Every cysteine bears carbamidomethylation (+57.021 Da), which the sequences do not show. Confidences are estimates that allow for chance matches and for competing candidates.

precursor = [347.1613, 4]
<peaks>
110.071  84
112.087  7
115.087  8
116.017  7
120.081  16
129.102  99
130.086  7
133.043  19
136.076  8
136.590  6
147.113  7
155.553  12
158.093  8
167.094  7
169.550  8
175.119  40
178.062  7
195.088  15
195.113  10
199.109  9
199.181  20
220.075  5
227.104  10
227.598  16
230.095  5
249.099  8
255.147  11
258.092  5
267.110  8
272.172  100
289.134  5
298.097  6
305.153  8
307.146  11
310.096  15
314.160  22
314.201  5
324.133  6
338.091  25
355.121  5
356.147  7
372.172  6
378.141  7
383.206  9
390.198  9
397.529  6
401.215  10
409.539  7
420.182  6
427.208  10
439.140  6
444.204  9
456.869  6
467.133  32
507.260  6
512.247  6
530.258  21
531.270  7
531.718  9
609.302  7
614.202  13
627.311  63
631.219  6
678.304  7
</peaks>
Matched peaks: y2 (272.17), imm H (110.07), y5 (627.31), y1 (175.12), y5^2+ (314.16), y4 (530.26), a1 (133.04), imm F (120.08), internal GH (195.09), y2-NH3 (255.15), internal PE (227.10), y3 (401.22), internal PE-CO (199.11), y3-H2O (383.21), y9^3+ (390.20), y5-H2O^2+ (305.15), internal HE-H2O (249.10), y1-NH3 (158.09), internal HE (267.11), internal GH-CO (167.09), imm R-NH3 (112.09), b3^2+ (178.06), internal PEE (356.15), y5-H2O (609.30), y4-H2O (512.25), y8-H2O^2+ (507.26), b7-NH3^2+ (420.18), internal GHE (324.13), y2^2+ (136.59), b3 (355.12)
Likeliest peptide: CGHEFKPEEPR
ID confidence: 99%
Monoisotopic mass: 1384.6194 Da; Error: -2.4 ppm; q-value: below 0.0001; Organism: Homo sapiens; Measured neutral mass: 1384.616 Da; Order not shown by the fragments: C1-G2, E4-K6

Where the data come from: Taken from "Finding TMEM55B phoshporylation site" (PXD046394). This sample is of Homo sapiens origin. Protease for the digest: trypsin. Fragmentation: HCD; instrument: Orbitrap Fusion Lumos.